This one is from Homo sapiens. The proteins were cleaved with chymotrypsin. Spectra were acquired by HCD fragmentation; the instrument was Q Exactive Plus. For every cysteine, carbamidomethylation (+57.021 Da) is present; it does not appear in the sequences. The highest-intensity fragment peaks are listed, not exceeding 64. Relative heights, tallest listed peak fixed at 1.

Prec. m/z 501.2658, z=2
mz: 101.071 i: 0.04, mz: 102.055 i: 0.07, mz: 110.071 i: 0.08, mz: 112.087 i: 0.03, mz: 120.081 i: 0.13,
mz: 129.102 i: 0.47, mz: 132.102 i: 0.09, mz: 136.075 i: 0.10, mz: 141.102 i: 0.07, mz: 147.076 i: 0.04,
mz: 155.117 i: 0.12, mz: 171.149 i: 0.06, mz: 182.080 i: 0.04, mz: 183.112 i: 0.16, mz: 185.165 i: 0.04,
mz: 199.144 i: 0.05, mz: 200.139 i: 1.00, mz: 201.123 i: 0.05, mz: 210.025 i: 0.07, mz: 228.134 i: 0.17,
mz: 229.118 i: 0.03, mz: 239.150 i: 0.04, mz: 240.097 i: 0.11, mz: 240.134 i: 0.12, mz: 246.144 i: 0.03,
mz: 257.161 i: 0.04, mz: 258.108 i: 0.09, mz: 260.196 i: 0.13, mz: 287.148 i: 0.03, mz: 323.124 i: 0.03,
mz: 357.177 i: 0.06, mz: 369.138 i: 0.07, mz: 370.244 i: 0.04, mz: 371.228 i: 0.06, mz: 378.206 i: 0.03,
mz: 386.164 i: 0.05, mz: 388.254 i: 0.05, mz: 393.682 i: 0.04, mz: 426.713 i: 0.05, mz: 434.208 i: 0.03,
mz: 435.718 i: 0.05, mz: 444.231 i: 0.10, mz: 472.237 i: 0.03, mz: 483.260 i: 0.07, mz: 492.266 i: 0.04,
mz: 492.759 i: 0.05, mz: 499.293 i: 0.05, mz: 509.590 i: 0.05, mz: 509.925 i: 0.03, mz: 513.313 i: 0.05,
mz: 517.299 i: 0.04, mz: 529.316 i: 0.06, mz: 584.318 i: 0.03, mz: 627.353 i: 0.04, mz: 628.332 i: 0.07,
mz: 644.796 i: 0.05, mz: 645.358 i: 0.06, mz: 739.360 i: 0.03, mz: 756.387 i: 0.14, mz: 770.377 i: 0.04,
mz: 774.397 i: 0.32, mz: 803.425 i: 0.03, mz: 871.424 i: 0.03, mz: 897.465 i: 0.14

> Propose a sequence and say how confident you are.
1. NIEQEQKL, probability 0.99

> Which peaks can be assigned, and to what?
101.071 imm. Q, 102.055 imm. E, 132.102 y1, 200.139 a2, 228.134 b2, 240.097 EQ-H2O internal, 257.161 QK internal, 258.108 EQ internal, 260.196 y2, 357.177 b3, 370.244 y3-H2O, 371.228 y3-NH3, 386.164 QEQ internal, 388.254 y3, 426.713 b7-H2O++, 435.718 b7++, 517.299 y4, 628.332 y5-NH3, 645.358 y5, 756.387 y6-H2O, 774.397 y6

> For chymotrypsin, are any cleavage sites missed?
None were missed.